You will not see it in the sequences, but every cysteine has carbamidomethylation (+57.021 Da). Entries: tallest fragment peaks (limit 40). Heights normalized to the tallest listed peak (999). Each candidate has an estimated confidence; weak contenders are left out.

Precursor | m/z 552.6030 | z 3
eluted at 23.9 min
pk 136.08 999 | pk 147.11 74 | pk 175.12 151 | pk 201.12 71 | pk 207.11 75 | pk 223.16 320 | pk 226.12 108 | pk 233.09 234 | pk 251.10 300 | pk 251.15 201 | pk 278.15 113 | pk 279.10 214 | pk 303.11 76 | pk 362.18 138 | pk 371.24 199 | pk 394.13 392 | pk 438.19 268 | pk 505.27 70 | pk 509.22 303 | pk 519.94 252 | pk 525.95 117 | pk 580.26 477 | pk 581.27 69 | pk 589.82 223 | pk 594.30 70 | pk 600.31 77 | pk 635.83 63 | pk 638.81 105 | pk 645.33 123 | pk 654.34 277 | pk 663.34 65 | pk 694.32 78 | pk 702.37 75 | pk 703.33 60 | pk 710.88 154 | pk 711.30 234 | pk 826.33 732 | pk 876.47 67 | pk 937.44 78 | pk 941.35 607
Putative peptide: HIEPELAGRDS(ph)PVR
Assignment confidence: 0.90
Molecular formula: C67H111N22O25P
Calculated monoisotopic mass: 1654.7828 Da
Precursor error: +2.6 ppm
Bonds covered: 5 of 13
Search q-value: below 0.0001
From protein: Vacuolar fusion protein CCZ1 homolog (Ccz1, Q8C1Y8)
Protein positions: 254-267
Organism: Mus musculus
Residues whose order the peaks leave open: H1-I2, P4-L6, A7-S11, P12-V13
Peak labels: 175.12 y1; 223.16 a2; 251.15 b2; 362.18 b3-H2O; 371.24 y3; 519.94 prec-H3PO4^3; 581.27 y10-H2O^2; 589.82 y11-H3PO4^2; 594.30 b11-H3PO4^2; 638.81 y11^2; 654.34 y12-H3PO4^2; 694.32 y12-H2O^2; 703.33 y12^2; 710.88 y13-H3PO4^2; 937.44 y8
Looks chimeric with: YDDMAACMK (2+), giving 147.11 y1; 278.15 y2; 279.10 b2; 394.13 b3; 438.19 y3; 509.22 y4; 580.26 y5; 711.30 y6; 826.33 y7; 941.35 y8

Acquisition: Sample species: Mus musculus. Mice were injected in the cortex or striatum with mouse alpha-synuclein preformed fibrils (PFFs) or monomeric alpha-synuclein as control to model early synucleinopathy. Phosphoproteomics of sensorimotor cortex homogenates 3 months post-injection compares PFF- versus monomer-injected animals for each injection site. The sample: strain: C57; material: sensorimotor cortex homogenate; treatment: alpha-synuclein preformed fibrils; time: 3 months post-injection; extract: phosphopeptide enrichment (PolyMAC). The protease here was trypsin. The mass spectrometer used was Orbitrap Fusion Lumos, with HCD as the fragmentation method.